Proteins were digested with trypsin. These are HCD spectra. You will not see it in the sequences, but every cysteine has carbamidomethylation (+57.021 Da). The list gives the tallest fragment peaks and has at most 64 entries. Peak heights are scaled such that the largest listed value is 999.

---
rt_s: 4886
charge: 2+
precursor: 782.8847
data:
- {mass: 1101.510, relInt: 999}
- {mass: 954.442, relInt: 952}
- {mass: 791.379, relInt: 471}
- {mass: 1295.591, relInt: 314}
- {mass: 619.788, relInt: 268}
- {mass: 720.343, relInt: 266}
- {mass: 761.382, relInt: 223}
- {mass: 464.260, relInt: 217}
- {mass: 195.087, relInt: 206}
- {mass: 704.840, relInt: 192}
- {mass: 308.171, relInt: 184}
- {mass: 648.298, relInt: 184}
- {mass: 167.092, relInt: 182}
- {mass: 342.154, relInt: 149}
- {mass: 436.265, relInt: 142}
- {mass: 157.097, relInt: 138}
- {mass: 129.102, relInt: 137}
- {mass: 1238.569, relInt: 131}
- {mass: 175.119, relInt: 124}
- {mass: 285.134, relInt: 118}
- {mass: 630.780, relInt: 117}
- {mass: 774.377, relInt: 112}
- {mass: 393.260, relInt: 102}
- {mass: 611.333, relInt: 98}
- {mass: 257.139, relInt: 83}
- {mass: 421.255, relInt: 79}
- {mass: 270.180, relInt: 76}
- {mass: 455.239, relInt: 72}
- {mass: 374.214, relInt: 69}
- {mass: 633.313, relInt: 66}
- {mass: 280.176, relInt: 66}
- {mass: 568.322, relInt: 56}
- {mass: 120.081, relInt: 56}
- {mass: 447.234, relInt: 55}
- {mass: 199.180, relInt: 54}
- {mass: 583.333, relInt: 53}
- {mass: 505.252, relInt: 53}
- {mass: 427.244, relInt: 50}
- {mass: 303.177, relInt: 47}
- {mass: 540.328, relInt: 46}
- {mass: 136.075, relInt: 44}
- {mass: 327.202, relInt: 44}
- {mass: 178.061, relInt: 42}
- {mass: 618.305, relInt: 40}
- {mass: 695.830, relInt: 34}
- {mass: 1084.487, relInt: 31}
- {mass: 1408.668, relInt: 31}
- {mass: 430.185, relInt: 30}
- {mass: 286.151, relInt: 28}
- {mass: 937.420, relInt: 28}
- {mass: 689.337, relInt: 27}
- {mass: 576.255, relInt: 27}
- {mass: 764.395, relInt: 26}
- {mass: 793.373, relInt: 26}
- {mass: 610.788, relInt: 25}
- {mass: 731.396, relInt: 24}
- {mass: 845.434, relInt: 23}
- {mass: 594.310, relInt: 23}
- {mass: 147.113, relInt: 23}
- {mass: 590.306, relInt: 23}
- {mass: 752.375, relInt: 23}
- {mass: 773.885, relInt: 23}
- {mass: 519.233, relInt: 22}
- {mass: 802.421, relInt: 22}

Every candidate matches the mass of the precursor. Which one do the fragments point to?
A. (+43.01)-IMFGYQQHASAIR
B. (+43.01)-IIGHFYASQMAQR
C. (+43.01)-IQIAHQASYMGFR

Choose B, (+43.01)-IIGHFYASQMAQR.

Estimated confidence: 0.99
Annotation:
y9	1101.51
y8	954.44
y7	791.38
y11	1295.59
y10++	619.79
y6	720.34
b4	464.26
internal GH	195.09
y12++	704.84
internal IGH	308.17
y11++	648.30
internal GH-CO	167.09
internal GHF	342.15
a4	436.27
b1	157.10
a1	129.10
y10	1238.57
y1	175.12
internal HF	285.13
precursor-NH3++	774.38
b5	611.33
internal HF-CO	257.14
b2	270.18
internal IGHF	455.24
y3	374.21
y5	633.31
imm F	120.08
a5	583.33
y4	505.25
y2	303.18
imm Y	136.08
b3	327.20
b12++	695.83
y9-NH3	1084.49
y12	1408.67
y2-NH3	286.15
y8-NH3	937.42
y10-H2O++	610.79
b7	845.43
precursor-H2O++	773.89
internal HFYA	519.23